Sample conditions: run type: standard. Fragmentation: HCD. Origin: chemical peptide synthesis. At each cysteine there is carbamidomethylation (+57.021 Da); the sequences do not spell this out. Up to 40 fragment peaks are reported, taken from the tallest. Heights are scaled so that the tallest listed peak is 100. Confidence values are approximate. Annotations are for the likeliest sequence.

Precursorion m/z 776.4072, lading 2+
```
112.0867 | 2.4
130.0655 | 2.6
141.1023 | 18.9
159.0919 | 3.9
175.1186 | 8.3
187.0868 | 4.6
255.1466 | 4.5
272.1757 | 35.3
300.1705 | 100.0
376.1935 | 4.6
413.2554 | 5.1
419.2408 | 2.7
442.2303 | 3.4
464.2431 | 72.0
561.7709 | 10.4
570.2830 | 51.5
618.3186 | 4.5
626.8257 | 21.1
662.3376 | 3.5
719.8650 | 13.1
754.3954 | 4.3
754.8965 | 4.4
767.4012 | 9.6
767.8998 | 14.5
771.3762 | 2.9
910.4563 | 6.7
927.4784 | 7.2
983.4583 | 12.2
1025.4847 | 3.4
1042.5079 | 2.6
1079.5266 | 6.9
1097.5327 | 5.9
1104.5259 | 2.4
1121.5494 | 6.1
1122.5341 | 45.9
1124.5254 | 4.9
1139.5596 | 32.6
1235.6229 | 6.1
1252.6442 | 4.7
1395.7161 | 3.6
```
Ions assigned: 175.1186 (y1 +R) | 376.1935 (y3 +NS) | 927.4784 (y7) | 464.2431 (y7++) | 1042.5079 (y8 +D) | 1139.5596 (y9 +P) | 570.2830 (y9++) | 1252.6442 (y10 +I) | 626.8257 (y10++) | 719.8650 (y11++ +W) | 300.1705 (b2 +IW) | 413.2554 (b3 +I) | 662.3376 (y5-NH3) | 910.4563 (y7-NH3) | 1025.4847 (y8-NH3) | 1121.5494 (y9-H2O) | 1122.5341 (y9-NH3) | 561.7709 (y9-NH3++) | 1235.6229 (y10-NH3) | 272.1757 (a2) | 767.4012 (prec-H2O++) | 767.8998 (prec-NH3++) | 112.0867 (immonium R-NH3) | 159.0919 (immonium W)
Peptide: IWIPDTFFRNSR, 99%
Modified residues: none
Molecular formula: C73H106N20O18
Monoisotopic mass: 1550.7994 Da
Error: +0.3 ppm
Cleavages seen: 7 of 11